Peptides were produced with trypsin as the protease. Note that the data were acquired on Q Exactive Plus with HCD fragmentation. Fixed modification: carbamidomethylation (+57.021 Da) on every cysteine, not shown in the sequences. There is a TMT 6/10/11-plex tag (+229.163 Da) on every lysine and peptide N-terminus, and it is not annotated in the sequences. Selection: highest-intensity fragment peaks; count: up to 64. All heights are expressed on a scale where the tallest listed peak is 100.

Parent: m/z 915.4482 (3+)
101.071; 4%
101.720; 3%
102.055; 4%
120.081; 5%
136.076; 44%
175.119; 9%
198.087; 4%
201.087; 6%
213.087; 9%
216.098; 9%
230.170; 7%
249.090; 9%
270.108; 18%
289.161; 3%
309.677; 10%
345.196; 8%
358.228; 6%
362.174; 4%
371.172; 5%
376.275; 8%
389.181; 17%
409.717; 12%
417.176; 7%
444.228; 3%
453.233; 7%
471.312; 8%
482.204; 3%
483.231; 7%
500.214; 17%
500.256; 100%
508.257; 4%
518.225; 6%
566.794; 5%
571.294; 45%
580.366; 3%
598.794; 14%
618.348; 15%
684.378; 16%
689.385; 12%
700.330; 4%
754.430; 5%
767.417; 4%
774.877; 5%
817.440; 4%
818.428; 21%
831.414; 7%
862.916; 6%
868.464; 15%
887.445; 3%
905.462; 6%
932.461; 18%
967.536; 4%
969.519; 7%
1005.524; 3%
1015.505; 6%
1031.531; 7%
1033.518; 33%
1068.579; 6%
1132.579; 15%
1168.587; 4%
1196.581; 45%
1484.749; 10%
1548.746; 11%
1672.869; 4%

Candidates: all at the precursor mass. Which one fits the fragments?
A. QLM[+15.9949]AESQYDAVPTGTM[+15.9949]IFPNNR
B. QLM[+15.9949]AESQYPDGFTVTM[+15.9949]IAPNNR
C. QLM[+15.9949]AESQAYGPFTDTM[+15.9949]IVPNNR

(B)

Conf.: high
Interpreted peaks: 101.071 (imm Q) | 102.055 (imm E) | 120.081 (imm F) | 136.076 (imm Y) | 175.119 (y1) | 198.087 (internal SQ-H2O) | 201.087 (internal AE) | 213.087 (internal PD) | 216.098 (internal SQ) | 230.170 (cleaved tag) | 249.090 (internal TM[+15.9949]) | 270.108 (internal PDG) | 289.161 (y2) | 358.228 (b1) | 362.174 (internal TM[+15.9949]I) | 389.181 (internal QYP) | 417.176 (internal PDGF) | 471.312 (b2) | 483.231 (y4-NH3) | 500.256 (y4) | 518.225 (internal PDGFT) | 566.794 (y10^2) | 571.294 (y5) | 618.348 (b3) | 684.378 (y6) | 689.385 (b4) | 754.430 (b5-CH4SO) | 767.417 (y7-CH4SO) | 774.877 (y14^2) | 818.428 (b5) | 831.414 (y7) | 868.464 (y8-CH4SO) | 887.445 (b6-H2O) | 905.462 (b6) | 932.461 (y8) | 967.536 (y9-CH4SO) | 969.519 (b7-CH4SO) | 1005.524 (a7) | 1015.505 (b7-H2O) | 1031.531 (y9) | 1033.518 (b7) | 1068.579 (y10-CH4SO) | 1132.579 (y10) | 1168.587 (a8) | 1196.581 (b8) | 1484.749 (y14-CH4SO) | 1548.746 (y14)